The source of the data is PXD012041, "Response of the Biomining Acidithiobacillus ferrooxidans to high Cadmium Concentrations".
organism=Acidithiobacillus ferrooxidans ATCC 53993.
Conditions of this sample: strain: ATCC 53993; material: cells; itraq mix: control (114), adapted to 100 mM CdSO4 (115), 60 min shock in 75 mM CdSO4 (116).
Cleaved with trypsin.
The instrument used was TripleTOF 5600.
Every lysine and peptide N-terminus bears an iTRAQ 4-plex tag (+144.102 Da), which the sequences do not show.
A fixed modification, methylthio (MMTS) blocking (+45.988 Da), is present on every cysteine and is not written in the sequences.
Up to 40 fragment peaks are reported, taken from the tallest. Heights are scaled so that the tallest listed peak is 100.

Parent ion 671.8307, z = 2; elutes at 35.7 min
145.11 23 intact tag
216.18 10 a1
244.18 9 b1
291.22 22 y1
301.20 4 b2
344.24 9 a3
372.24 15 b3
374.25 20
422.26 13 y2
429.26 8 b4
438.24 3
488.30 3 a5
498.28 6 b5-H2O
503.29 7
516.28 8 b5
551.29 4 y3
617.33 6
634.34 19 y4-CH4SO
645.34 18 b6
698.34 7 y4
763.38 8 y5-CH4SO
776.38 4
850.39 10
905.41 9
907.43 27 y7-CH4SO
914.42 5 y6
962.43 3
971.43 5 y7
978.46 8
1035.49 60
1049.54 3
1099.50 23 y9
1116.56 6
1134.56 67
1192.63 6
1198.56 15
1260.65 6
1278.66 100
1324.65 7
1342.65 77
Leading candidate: VGAGSEM(ox)EMK
Reliability: toss-up
Not ruled out: VGAGSEMEM(ox)K [toss-up]
Positional isomers that this scan does not fully resolve.
Protein's organism: Acidithiobacillus ferrooxidans
Measured neutral mass: 1341.647 Da